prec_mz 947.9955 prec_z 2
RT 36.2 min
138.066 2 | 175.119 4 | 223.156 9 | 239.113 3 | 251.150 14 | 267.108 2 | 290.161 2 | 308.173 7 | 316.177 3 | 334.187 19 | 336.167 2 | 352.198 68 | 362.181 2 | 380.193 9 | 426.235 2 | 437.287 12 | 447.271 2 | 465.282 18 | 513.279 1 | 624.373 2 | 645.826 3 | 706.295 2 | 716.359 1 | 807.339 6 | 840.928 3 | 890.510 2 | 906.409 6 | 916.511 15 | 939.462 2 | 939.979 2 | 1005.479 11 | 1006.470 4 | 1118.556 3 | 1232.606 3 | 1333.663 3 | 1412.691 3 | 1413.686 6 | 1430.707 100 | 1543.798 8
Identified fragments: 175.119 y_1 +R; 706.295 y_5; 807.339 y_6 +T; 906.409 y_7 +V; 1005.479 y_8 +V; 1118.556 y_9 +I; 1232.606 y_10 +N; 1333.663 y_11 +T; 1430.707 y_12 +P; 1543.798 y_13 +L; 840.928 y_14(2+) +H; 352.198 b_3 +ITH; 465.282 b_4 +L; 890.510 b_8; 1412.691 y_12-H2O; 1413.686 y_12-NH3; 334.187 b_3-H2O; 447.271 b_4-H2O; 437.287 a_4; 223.156 internal-HL-CO; 239.113 internal-TH; 251.150 internal-HL; 426.235 internal-LPTN; 624.373 internal-PTNIVV
Sequence: ITHLPTNIVVTC(cam)QNER (secure)
PTMs: carbamidomethylation on C12
Formula: C80H135N25O26S
Error: +1.8 ppm
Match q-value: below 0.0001
Protein: Peptide chain release factor 2 (prfB, Q0RR11)
Residues: 260-275
Taxon: Frankia alni
Stretches of unproven order: I1-T2, C12-E15

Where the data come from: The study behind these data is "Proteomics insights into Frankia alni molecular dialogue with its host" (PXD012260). The sample originates from Frankia alni ACN14a. Proteins briefly run into SDS-PAGE, excised as a single band, trypsin-digested; peptides analysed by nanoLC-MS/MS on a Q Exactive HF. Digestion protease: trypsin.